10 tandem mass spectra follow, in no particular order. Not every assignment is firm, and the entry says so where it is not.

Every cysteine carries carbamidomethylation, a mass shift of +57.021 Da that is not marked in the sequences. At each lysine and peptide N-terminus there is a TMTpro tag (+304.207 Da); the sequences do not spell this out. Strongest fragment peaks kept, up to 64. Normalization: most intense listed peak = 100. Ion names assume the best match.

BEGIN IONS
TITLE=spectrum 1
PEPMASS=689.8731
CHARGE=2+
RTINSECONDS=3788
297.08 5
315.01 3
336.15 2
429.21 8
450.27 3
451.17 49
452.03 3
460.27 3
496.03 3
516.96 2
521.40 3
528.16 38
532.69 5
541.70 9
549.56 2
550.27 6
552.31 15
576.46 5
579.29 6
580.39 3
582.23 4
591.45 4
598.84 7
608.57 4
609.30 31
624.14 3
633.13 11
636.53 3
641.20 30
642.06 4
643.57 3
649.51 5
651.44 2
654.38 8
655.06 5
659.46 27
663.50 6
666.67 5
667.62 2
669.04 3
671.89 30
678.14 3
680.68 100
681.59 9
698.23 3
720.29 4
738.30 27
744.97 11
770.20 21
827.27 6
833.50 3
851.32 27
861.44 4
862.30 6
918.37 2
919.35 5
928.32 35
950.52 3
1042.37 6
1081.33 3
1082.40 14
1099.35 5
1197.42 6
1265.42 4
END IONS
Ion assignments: none made
Call: no confident match

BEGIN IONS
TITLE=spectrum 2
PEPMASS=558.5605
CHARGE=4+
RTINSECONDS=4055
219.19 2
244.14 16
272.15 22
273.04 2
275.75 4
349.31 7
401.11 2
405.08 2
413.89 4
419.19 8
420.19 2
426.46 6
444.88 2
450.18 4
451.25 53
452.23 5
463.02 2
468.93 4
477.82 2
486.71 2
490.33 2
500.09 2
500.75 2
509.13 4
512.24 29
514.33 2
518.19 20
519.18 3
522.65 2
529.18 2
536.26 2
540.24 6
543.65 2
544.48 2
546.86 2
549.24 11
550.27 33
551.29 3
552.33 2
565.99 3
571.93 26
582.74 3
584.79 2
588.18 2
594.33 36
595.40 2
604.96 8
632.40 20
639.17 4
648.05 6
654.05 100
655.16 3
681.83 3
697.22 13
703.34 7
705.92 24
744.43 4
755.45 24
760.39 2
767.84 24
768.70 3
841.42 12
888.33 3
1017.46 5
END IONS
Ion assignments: none made
Call: no reliable match

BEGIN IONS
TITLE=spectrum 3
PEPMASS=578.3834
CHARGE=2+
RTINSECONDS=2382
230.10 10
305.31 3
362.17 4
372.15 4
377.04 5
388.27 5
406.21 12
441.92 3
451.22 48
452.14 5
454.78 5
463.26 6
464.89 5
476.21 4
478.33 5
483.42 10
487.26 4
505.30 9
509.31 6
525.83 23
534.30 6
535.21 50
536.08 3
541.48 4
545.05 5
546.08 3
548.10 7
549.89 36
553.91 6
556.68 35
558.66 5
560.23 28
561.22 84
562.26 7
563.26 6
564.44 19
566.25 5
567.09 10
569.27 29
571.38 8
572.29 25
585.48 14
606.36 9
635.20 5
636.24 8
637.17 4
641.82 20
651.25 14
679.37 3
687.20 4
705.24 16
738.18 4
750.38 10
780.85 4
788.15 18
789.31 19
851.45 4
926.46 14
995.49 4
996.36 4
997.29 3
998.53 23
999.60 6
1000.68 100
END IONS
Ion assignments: none made
Call: none found

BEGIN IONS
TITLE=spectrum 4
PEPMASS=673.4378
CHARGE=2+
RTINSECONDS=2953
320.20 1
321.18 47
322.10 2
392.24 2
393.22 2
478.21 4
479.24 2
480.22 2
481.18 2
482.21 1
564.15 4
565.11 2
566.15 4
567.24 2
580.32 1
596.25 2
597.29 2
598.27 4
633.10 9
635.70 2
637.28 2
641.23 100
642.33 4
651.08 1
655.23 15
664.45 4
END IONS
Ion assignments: none made
Call: no confident match

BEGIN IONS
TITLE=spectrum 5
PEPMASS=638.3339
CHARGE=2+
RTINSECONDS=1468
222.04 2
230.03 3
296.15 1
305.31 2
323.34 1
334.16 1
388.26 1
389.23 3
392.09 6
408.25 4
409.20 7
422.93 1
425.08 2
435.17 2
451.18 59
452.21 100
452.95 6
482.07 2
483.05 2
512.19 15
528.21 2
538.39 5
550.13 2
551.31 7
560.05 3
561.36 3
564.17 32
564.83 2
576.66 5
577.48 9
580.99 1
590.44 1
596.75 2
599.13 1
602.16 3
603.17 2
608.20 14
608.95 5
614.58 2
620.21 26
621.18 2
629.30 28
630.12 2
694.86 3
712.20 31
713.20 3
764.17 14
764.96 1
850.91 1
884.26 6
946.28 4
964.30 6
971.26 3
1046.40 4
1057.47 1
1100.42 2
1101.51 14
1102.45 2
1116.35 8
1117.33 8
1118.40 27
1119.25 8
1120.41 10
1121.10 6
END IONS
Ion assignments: b3 = 564.17, y6 = 712.20, p-H2O^2+ = 629.30, y4 = 512.19, b8 = 1101.51, b5 = 764.17, b7 = 964.30, y8 = 884.26, b1 = 392.09, b7-H2O = 946.28, y6 isotope = 713.20, b8 isotope = 1102.45, y3 = 425.08
Call: SGDAESLHR
Confidence in the match: likely
Close rivals: none

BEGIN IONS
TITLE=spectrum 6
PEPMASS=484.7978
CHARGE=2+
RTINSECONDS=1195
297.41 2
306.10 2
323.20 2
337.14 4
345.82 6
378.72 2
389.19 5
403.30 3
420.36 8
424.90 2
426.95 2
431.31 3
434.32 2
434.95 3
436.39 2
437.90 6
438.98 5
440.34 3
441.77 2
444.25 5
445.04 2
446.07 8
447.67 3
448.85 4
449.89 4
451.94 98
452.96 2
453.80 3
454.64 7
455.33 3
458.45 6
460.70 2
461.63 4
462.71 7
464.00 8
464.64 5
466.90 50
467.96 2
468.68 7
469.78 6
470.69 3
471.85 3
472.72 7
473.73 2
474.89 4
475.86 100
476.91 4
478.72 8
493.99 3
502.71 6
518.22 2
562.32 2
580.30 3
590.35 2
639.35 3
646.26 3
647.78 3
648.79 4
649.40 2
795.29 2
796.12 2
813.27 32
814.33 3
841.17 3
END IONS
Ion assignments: none made
Call: unknown

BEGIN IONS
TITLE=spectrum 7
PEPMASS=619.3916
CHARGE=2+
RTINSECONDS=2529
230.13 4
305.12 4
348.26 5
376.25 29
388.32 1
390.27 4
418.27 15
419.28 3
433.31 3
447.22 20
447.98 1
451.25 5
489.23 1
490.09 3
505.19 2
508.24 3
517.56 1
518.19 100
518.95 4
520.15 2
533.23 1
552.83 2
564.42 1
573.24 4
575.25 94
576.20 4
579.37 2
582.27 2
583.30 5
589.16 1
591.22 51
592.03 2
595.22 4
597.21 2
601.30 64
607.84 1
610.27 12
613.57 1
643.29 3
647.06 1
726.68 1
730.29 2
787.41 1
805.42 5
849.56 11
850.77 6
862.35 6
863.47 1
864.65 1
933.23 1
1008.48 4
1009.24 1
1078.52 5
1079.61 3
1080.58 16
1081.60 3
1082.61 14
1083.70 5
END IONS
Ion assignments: b1 = 376.25, p-H2O^2+ = 610.27, y6 = 862.35, a1 = 348.26, y5 = 805.42, y1 = 451.25, y3 = 595.22, y2 = 508.24, b4 = 643.29, b5 = 730.29, y6 isotope = 863.47
Call: AGPLSGK
Confidence in the match: toss-up
Close rivals: none

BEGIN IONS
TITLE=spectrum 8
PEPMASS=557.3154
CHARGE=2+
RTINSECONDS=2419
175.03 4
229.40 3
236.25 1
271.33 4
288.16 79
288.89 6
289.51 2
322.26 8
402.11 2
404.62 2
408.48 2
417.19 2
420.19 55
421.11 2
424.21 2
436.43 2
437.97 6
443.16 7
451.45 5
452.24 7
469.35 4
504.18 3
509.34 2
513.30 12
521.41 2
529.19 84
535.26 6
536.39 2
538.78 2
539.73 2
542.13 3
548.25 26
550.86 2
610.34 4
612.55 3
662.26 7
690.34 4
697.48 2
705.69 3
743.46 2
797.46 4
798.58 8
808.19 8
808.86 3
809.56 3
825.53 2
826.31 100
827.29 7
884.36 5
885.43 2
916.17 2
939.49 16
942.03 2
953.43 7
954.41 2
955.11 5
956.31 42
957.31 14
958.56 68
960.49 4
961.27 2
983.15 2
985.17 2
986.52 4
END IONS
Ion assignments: b5 = 826.31, y2 = 288.16, p-H2O^2+ = 548.25, b6 = 939.49, b1 = 452.24, b5 isotope = 827.29, y6 = 662.26, b2-H2O = 535.26, y1 = 175.03, b3 = 610.34, y4 = 504.18, a1 = 424.21, b4 = 697.48, b2-H2O isotope = 536.39, y3 = 417.19
Call: FTGSEIR
Confidence in the match: likely
Close rivals: none

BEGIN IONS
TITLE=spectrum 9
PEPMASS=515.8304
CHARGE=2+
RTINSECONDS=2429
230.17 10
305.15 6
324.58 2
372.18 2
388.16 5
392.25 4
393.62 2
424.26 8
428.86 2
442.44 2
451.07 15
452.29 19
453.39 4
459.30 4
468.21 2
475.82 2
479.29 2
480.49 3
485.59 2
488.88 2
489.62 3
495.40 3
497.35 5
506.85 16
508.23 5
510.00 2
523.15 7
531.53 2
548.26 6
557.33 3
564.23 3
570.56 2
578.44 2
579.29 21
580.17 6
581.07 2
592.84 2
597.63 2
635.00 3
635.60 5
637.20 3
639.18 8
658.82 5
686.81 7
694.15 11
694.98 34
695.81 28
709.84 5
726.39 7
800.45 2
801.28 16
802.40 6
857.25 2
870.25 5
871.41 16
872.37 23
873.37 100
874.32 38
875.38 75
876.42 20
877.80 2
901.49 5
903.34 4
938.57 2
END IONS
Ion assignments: none made
Call: no reliable match

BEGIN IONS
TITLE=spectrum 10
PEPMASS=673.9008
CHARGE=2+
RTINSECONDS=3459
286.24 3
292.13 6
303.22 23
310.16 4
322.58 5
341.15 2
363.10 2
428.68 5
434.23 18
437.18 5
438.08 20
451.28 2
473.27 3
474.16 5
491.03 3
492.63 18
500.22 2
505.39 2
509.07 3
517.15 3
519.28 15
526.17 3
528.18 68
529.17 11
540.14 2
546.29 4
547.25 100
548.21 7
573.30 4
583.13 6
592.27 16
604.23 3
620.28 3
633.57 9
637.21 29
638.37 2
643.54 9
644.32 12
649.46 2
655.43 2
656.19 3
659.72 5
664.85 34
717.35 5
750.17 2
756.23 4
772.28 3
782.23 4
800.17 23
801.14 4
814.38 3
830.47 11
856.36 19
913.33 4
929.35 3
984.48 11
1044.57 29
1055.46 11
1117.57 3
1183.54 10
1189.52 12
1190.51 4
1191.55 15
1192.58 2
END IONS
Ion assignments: p-H2O^2+ = 664.85, b7 = 1044.57, y2 = 303.22, b1 = 434.23, b5 = 830.47, b4 = 717.35, b3 = 604.23, y4 = 517.15, y7 = 814.38, a2 = 505.39, y4-NH3 = 500.22
Call: EVAIIVDQR
Confidence in the match: likely
Close rivals: none

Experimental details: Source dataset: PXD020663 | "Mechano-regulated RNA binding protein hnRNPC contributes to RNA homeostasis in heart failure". Origin (species): Homo sapiens. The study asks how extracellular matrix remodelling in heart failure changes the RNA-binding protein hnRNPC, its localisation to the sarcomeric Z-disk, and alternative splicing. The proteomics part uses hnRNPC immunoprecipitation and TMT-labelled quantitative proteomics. FASP tryptic digestion, TMTpro 16-plex or TMT 10-plex labelling, basic reversed-phase prefractionation into 10 concatenated fractions, nanoLC on C18 Orbitrap Fusion Lumos, data-dependent SPS-MS3 reporter quantitation. For digestion, trypsin was used. Instrument and fragmentation method: Orbitrap Fusion Lumos, CID. MS2 resolution: low (0.5 m/z tolerance).